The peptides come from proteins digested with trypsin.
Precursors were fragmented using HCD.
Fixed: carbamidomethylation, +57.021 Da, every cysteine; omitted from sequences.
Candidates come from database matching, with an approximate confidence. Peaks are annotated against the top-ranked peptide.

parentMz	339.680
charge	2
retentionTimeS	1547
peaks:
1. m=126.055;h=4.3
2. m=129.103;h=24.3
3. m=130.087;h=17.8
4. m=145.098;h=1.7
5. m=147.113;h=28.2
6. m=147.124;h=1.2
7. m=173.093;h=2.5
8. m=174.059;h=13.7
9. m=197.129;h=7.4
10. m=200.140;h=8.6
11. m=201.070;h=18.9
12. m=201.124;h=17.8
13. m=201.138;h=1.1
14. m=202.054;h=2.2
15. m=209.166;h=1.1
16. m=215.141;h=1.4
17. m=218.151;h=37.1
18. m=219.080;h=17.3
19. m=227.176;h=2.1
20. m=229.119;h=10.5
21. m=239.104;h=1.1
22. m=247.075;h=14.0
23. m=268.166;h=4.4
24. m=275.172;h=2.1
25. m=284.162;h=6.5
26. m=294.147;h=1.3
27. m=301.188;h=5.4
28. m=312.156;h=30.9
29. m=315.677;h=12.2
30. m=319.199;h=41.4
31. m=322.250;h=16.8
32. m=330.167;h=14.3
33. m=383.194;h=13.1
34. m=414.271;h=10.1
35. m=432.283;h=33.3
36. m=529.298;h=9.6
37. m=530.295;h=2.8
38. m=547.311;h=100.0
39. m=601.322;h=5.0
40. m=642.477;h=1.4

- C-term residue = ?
  That is lysine (K).

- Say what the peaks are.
  147.11 is y1 +K, 218.15 is y2 +A, 319.20 is y3 +T, 432.28 is y4 +L, 547.31 is y5 +D, 247.08 is b2 +MD, 129.10 is y1-H2O, 130.09 is y1-NH3, 200.14 is y2-H2O, 201.12 is y2-NH3, 301.19 is y3-H2O, 414.27 is y4-H2O, 529.30 is y5-H2O, 219.08 is a2, 145.10 is int TA-CO, 173.09 is int TA, 197.13 is int LT-H2O, 215.14 is int LT, 229.12 is int DL, 312.16 is int DLT-H2O, 330.17 is int DLT

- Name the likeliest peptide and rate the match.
  MDLTAK - 99%

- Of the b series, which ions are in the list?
  b2.